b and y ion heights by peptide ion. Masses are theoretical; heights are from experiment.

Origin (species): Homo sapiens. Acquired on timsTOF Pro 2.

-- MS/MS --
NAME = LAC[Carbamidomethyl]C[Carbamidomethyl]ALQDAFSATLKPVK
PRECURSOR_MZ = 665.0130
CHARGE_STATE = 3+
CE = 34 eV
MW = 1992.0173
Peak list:
{343.2340, 33%} "y3"
{345.1591, 39%} "b3"
{422.2686, 47%} "y8++"
{471.3289, 39%} "y4"
{505.1898, 51%} "b4"
{531.3213, 59%} "y10++"
{576.2269, 100%} "b5"
{584.4130, 27%} "y5"
{588.8348, 42%} "y11++"
{652.8641, 56%} "y12++"
{685.4607, 38%} "y6"
{689.3109, 47%} "b6"
{709.4061, 59%} "y13++"
{744.9247, 27%} "y14++"
{756.4978, 38%} "y7"
{817.3695, 27%} "b7"
{824.9400, 42%} "y15++"
{843.5298, 29%} "y8"
{904.9553, 39%} "y16++"
{932.3964, 29%} "b8"
{940.4739, 26%} "y17++"
{990.5983, 21%} "y9"
{1003.4336, 35%} "b9"
{1061.6354, 43%} "y10"
{1176.6624, 28%} "y11"
{1304.7208, 41%} "y12"

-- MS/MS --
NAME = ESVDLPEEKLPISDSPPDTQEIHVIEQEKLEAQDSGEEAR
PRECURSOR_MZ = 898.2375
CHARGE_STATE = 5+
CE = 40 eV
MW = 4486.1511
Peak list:
{431.1772, 100%} "b4"
{544.2613, 70%} "b5"
{561.2627, 64%} "y5"
{619.3192, 39%} "b11++"
{648.2947, 35%} "y6"
{731.3444, 70%} "y13++"
{763.3217, 45%} "y7"
{770.3567, 54%} "b7"
{820.4067, 53%} "b15++"
{868.9331, 49%} "b16++"
{899.3993, 60%} "b8"
{962.4174, 49%} "y9"
{1027.4943, 23%} "b9"
{1034.5007, 92%} "y18++"
{1091.4600, 30%} "y10"
{1140.5782, 27%} "b10"
{1204.5441, 40%} "y11"
{1350.7151, 28%} "b12"
{1525.7129, 21%} "y27++"

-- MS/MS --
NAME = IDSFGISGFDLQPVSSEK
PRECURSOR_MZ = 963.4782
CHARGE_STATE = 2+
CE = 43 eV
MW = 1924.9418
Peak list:
{450.2195, 100%} "y4"
{520.2402, 67%} "b5"
{549.2878, 53%} "y5"
{633.3243, 82%} "b6"
{646.3406, 83%} "y6"
{720.3563, 66%} "b7"
{774.3992, 49%} "y7"
{777.3777, 29%} "b8"
{887.4833, 47%} "y8"
{924.4462, 53%} "b9"
{1002.5102, 54%} "y9"
{1039.4731, 33%} "b10"
{1206.6001, 82%} "y11"
{1280.6157, 6%} "b12"
{1293.6321, 78%} "y12"
{1463.7377, 34%} "y14"